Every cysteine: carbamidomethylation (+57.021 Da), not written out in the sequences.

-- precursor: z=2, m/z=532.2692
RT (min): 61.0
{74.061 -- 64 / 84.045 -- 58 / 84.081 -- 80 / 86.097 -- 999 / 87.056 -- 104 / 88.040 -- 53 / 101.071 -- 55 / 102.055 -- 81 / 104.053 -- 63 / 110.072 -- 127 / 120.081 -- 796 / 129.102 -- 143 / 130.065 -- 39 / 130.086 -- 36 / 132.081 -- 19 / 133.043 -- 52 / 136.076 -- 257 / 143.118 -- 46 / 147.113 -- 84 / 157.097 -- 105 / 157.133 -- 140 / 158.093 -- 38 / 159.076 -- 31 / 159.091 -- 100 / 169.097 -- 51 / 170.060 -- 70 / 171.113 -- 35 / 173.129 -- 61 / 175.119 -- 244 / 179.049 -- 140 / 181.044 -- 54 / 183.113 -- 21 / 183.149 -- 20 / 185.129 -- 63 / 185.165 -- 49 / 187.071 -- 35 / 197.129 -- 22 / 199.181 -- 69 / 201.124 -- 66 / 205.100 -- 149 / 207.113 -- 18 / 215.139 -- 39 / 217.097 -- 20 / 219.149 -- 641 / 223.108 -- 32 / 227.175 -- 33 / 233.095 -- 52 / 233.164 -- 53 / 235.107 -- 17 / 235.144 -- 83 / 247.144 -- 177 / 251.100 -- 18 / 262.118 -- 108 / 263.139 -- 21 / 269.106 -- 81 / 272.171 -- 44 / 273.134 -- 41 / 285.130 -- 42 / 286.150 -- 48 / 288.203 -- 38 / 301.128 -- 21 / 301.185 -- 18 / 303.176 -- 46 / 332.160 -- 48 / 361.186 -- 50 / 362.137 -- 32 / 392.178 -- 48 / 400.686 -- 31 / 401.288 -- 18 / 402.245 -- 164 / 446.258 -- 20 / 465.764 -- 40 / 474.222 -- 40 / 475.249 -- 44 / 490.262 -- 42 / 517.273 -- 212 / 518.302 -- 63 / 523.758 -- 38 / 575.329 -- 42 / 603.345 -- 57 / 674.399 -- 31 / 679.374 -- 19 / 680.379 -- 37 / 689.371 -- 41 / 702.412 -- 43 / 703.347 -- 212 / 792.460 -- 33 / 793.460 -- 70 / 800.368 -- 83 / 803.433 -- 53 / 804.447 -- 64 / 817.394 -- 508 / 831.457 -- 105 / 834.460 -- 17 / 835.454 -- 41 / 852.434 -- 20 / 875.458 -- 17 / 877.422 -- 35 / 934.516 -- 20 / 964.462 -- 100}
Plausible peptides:
- VFNWDVQR: 0.99
Calculated mass: 1062.5247 Da; Bonds covered: 7 of 7; Organism: Giardia intestinalis; Measured neutral mass: 1062.524 Da
Fragment matches:
- imm(Q-NH3), 84.045
- imm(N), 87.056
- imm(D), 88.040
- imm(Q), 101.071
- imm(F), 120.081
- y1-NH3, 158.093
- imm(W), 159.091
- y1, 175.119
- a2, 219.149
- b2, 247.144
- y2-NH3, 286.150
- y2, 303.176
- b3, 361.186
- y6-NH3++, 400.686
- y3, 402.245
- y7-NH3++, 474.222
- y4, 517.273
- p-NH3++, 523.758
- y5, 703.347
- y6-NH3, 800.368
- y6, 817.394
- y7, 964.462

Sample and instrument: The sample was taken from Giardia lamblia ATCC 50803. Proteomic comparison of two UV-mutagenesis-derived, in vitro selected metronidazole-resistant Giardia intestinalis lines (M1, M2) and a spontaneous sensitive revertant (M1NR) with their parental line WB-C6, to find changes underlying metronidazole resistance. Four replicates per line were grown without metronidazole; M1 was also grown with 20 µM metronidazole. Recorded for this sample: material: trophozoite cells; medium: TYI-S-33; strain: WB-C6; genotype: parental, metronidazole sensitive. The peptides result from digestion with trypsin. Peptides were fragmented with HCD and the spectra were recorded on Q Exactive Plus.